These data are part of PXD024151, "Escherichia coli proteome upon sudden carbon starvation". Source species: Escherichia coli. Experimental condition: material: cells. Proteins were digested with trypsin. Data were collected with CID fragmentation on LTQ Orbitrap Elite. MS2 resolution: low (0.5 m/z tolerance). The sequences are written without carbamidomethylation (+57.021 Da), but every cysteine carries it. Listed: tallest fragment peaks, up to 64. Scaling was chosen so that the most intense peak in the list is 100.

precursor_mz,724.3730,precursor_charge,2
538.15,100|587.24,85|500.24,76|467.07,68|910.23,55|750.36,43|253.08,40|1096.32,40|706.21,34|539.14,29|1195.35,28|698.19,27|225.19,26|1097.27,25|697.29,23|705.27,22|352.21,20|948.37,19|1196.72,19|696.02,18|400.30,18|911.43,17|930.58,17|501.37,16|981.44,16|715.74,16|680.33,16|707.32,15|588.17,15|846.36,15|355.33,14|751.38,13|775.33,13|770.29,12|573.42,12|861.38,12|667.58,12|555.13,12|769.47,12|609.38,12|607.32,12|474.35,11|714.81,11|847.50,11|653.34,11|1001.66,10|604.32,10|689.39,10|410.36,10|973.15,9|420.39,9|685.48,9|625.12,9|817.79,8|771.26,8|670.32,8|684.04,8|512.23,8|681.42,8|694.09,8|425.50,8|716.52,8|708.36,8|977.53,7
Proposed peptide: (+26)-LLVDACYSPVER
Posterior probability: 85%
Competing matches: anything else [15%]
PTMs: an acetaldehyde adduct on the N-terminus | Calculated monoisotopic mass: 1446.7177 Da | Error: +9.5 ppm | Intensity explained: 60% | Protein: DNA-directed RNA polymerase subunit alpha (rpoA, P0A7Z6) | Observed mass: 1446.731 Da | Order not fixed by the main ion series: L1-L2, P9-R12
Fragment assignments: 225.19 a(2)+; 253.08 b(2)+; 352.21 b(3)+; 467.07 b(4)+; 500.24 y(4)+; 501.37 y(4)+ M+1; 538.15 b(5)+; 539.14 b(5)+ M+1; 587.24 y(5)+; 588.17 y(5)+ M+1; 680.33 b(6)-H2O+; 681.42 b(6)-H2O+ M+1; 698.19 b(6)+; 750.36 y(6)+; 751.38 y(6)+ M+1; 861.38 b(7)+; 910.23 y(7)+; 948.37 b(8)+; 981.44 y(8)+; 1096.32 y(9)+; 1097.27 y(9)+ M+1; 1195.35 y(10)+